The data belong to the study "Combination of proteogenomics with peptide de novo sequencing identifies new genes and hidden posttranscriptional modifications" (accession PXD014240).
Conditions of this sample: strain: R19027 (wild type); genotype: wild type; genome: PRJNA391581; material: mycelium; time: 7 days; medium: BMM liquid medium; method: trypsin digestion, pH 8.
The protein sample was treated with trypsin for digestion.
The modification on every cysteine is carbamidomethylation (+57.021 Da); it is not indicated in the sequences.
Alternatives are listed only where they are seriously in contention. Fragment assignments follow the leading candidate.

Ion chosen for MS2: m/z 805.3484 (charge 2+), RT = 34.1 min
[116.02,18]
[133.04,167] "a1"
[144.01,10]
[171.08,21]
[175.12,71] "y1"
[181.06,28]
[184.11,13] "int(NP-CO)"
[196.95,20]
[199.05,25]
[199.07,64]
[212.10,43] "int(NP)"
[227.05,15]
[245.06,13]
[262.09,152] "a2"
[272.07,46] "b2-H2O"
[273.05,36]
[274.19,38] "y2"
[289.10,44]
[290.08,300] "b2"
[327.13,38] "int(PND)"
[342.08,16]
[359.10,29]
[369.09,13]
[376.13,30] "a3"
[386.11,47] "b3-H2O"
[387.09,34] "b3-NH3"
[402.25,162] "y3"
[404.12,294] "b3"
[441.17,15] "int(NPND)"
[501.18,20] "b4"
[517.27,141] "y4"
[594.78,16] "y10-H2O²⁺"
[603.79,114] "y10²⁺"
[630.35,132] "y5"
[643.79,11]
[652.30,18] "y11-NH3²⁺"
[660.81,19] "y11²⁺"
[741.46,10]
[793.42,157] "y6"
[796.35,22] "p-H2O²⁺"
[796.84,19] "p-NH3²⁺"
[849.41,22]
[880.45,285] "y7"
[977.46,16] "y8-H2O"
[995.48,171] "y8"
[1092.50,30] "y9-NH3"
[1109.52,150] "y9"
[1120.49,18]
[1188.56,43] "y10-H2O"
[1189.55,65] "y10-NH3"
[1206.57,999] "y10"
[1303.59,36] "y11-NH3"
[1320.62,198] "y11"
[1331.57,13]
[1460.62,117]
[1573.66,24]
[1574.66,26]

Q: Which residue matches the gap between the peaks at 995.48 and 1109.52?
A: It works out to 114.04, which fits asparagine (N) (residue mass 114.04).

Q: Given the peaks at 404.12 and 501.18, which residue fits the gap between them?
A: The separation is 97.06, consistent with proline (P) at residue mass 97.05.

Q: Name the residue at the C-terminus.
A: Arginine, written R.

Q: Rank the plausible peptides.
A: CENPNDSYLDQVR, high, 99%

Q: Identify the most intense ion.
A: The signal at m/z 1206.57 corresponds to y10, namely the last 10 residues (PNDSYLDQVR), charge 1+.

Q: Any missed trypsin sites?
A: Missed cleavages: none.

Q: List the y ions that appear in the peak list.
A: y1, y2, y3, y4, y5, y6, y7, y8, y9, y10 and y11.